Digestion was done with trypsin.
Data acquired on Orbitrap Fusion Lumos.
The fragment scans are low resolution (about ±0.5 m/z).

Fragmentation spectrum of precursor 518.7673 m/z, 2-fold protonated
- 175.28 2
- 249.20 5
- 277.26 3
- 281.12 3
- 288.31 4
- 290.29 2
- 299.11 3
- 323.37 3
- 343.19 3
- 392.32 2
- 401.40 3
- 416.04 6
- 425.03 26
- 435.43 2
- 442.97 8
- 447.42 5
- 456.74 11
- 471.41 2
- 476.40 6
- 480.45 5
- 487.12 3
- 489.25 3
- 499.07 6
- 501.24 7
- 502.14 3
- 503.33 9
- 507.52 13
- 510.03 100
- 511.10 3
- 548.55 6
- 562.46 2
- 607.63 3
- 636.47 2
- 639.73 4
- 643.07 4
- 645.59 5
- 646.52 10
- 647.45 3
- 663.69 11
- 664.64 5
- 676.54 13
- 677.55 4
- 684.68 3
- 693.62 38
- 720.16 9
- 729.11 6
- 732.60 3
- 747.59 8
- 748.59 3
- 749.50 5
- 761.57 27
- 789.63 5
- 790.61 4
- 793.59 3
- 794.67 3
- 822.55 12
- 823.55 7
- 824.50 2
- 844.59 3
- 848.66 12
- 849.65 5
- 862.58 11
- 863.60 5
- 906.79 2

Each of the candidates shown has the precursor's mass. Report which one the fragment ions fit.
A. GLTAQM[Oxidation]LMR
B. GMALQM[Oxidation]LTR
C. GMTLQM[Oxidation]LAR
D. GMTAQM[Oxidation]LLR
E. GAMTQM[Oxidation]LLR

Option D.

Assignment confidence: 0.99
Fragment annotation:
* 175.28 = y1
* 288.31 = y2
* 290.29 = b3
* 401.40 = y3
* 425.03 = y7²⁺
* 471.41 = b5-H2O
* 510.03 = precursor-H2O²⁺
* 548.55 = y4
* 636.47 = b6
* 676.54 = y5
* 677.55 = y5 isotope
* 747.59 = y6
* 748.59 = y6 isotope
* 749.50 = b7
* 844.59 = b8-H2O
* 848.66 = y7
* 849.65 = y7 isotope
* 862.58 = b8
* 863.60 = b8 isotope